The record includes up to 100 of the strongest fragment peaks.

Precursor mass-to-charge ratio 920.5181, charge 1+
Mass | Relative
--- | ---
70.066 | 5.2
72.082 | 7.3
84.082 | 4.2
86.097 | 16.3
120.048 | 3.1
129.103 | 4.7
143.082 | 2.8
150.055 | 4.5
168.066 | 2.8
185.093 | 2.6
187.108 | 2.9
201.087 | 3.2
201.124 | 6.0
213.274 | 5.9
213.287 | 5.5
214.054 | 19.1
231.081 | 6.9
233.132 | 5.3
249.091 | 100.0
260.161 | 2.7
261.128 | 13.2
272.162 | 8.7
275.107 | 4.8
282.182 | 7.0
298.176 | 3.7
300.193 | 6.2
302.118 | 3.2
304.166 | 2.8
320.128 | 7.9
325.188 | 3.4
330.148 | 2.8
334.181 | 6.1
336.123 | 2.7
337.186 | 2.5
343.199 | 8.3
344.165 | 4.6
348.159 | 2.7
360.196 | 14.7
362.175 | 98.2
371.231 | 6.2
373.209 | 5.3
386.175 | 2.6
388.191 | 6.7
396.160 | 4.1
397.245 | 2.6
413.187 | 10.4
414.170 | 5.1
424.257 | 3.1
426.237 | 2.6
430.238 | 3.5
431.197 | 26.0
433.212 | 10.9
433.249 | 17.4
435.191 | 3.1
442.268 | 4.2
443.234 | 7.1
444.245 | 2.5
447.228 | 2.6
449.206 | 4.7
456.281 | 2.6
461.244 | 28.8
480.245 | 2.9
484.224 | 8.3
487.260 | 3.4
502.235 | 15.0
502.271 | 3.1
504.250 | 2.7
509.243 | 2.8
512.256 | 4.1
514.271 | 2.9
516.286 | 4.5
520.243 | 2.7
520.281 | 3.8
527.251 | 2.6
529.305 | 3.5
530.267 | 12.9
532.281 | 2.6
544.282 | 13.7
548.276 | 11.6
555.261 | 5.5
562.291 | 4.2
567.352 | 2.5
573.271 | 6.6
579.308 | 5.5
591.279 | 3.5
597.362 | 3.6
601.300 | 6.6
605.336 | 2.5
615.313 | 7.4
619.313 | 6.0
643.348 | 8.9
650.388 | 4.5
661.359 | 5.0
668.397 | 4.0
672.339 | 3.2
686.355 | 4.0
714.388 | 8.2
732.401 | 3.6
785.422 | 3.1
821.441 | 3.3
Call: TM(ox)IVSLAAV, 0.99
Mods: oxidation on M2 | Share of listed intensity explained: 57% | Protein's organism: Homo sapiens | Precursor neutral mass: 919.511 Da
Matched peaks: y3 at 260.161; b2 at 249.091; b3 at 362.175; b4 at 461.244; b5 at 548.276; b6 at 661.359; b7 at 732.401; y5-H2O at 442.268; b2-CH4SO at 185.093; b3-CH4SO at 298.176; b4-CH4SO at 397.245; b4-H2O at 443.234; b5-H2O at 530.267; b6-CH4SO at 597.362; b6-H2O at 643.348; b7-CH4SO at 668.397; b7-H2O at 714.388; b8-H2O at 785.422; a3 at 334.181; a4 at 433.249; a5 at 520.281; int. AA at 143.082; int. VS at 187.108; int. SL at 201.124; int. M(ox)I-CO at 233.132; int. M(ox)I at 261.128; int. SLA at 272.162; int. IVS-H2O at 282.182; int. IVS at 300.193; int. SLAA at 343.199; int. M(ox)IV at 360.196; int. VSLA at 371.231; int. M(ox)IVS at 447.228; V immonium at 72.082; L/I immonium at 86.097

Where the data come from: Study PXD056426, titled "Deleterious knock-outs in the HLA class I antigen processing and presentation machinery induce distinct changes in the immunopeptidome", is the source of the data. Taxonomy: Homo sapiens. Sample conditions: strain: HAP1; material: cultured cells; extract: HLA class I immunopeptides (W6/32 immunoprecipitation). No protease step here; the peptides were measured undigested. These are HCD spectra acquired on Q Exactive HF.